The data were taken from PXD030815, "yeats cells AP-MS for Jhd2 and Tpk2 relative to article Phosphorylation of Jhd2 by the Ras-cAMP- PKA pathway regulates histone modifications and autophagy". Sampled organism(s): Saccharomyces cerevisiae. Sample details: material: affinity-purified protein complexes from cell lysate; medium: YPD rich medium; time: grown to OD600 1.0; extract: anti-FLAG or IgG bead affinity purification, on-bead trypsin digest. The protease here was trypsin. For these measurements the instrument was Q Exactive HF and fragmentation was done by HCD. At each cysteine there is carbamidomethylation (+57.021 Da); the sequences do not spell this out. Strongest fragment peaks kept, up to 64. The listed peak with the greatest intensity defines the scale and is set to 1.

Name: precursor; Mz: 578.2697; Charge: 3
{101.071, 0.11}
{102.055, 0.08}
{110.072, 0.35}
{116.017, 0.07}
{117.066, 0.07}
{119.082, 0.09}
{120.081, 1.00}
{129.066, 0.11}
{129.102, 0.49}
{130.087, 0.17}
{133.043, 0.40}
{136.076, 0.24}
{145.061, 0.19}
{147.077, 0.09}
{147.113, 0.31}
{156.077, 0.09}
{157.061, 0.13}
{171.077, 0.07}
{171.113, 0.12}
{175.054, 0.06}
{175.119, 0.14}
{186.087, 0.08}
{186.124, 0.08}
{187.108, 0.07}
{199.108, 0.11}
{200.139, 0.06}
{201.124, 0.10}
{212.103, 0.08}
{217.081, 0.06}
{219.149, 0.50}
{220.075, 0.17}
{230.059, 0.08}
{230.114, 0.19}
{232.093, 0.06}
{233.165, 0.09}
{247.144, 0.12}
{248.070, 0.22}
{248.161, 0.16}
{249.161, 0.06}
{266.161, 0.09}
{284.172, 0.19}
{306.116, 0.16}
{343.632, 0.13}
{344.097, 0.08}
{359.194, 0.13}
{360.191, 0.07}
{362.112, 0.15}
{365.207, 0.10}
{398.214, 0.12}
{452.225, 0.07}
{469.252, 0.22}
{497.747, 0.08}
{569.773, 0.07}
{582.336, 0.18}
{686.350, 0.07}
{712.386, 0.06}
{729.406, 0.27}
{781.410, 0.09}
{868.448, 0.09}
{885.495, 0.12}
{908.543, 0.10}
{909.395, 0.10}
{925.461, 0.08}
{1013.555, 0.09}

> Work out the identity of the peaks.
internal-GA-CO	101.071
imm(H)	110.072
imm(F)	120.081
internal-GA	129.066
y1-H2O	129.102
y1-NH3	130.087
a1	133.043
y1	147.113
internal-PT-CO	171.113
internal-AN	186.087
internal-PT	199.108
internal-NP	212.103
internal-VF-CO	219.149
a2	220.075
b2-H2O	230.059
internal-VF	247.144
b2	248.070
y2-H2O	266.161
y2	284.172
b3	362.112
y6++	365.207
y3	398.214
y4-NH3	452.225
y4	469.252
y5	582.336
y13++	686.350
y6	729.406
y8	885.495
y10	1013.555

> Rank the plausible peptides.
CSNPTCGAGVFLANHK
Conf.: very high, 99%